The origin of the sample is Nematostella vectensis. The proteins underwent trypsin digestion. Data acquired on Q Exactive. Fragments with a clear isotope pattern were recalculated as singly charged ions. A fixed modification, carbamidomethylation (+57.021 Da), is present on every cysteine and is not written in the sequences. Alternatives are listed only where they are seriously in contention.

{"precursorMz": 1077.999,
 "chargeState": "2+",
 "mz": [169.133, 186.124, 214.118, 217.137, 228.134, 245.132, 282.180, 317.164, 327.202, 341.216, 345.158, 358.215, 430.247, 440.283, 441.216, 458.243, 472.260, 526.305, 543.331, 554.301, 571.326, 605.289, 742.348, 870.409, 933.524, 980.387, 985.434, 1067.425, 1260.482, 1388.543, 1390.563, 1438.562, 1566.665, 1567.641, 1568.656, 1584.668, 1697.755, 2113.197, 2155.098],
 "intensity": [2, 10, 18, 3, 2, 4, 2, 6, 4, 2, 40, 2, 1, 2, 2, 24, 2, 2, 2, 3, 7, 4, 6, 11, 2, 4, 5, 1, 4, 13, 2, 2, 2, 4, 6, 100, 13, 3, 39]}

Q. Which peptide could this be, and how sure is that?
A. NVMLLPVGACDDGAHSQNEK - near certain

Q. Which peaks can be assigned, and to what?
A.
* 186.124 = a2
* 214.118 = b2
* 217.137 = int ML-CO
* 228.134 = int VGA
* 245.132 = int ML
* 317.164 = a3
* 345.158 = b3
* 358.215 = int MLL
* 430.247 = a4
* 441.216 = b4-NH3
* 458.243 = b4
* 543.331 = a5
* 554.301 = b5-NH3
* 571.326 = b5
* 605.289 = y5
* 742.348 = y6
* 870.409 = y8
* 985.434 = y9
* 1260.482 = y11
* 1388.543 = y13
* 1566.665 = y15-H2O
* 1567.641 = y15-NH3
* 1568.656 = y15-NH3 13C
* 1584.668 = y15
* 1697.755 = y16